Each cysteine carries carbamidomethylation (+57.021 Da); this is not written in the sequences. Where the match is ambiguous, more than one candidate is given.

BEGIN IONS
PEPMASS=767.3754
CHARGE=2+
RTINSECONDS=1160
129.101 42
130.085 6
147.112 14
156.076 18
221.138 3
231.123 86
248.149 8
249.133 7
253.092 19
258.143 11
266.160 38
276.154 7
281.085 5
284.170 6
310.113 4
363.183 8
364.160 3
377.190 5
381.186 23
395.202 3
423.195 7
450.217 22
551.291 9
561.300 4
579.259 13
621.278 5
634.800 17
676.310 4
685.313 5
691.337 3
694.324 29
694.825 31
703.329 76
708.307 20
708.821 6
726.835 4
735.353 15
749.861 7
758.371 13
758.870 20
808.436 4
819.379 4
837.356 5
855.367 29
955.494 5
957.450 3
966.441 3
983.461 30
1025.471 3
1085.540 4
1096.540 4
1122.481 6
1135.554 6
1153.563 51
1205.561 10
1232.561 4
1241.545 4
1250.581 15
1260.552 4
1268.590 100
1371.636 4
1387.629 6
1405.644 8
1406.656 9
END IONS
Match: KHN[Deamidated]GIKFEESSEK (99%)
Calculated mass: 1532.7471 Da
Precursor error: -7.1 ppm
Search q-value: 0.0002
Protein match: Uncharacterized protein (Fjoh_1866, A5FIS5)
Species: Flavobacterium johnsoniae
Residues whose order the peaks leave open: none
Assignments:
ion	m/z
y11	1268.590
y12 2+	703.329
y10	1153.563
y1-H2O	129.101
b2	266.160
b12 2+ isotope	694.825
y8	983.461
y7	855.367
b12 2+	694.324
b3	381.186
y4	450.217
precursor-NH3 2+	758.870
y6	708.307
int. HN[Deamidated]	253.092
y11 2+	634.800
y11-H2O	1250.581
y1	147.112
y5	579.259
precursor-H2O 2+	758.371
y2-H2O	258.143
b5	551.291
y12 isotope	1406.656
y12	1405.644
y3	363.183
b2-H2O	248.149
y2	276.154
b2-NH3	249.133
int. HN[Deamidated]GI	423.195
b12	1387.629
y1-NH3	130.085
y10-H2O	1135.554
y7-H2O	837.356
b8	955.494
b12-H2O 2+	685.313
b7-H2O	808.436
int. HN[Deamidated]G	310.113
y9	1096.540
b3-NH3	364.160
y8-NH3	966.441

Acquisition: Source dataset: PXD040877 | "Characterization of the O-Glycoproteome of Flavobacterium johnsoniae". Source organism: Flavobacterium johnsoniae UW101. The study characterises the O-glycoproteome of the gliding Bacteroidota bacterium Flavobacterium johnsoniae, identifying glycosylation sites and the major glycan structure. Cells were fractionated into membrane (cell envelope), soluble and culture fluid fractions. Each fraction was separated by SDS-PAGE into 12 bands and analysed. Sample conditions: strain: UW101; material: soluble fraction; extract: SDS-PAGE gel bands, trypsin digest. For digestion, trypsin was used. The data come from Orbitrap Fusion Lumos.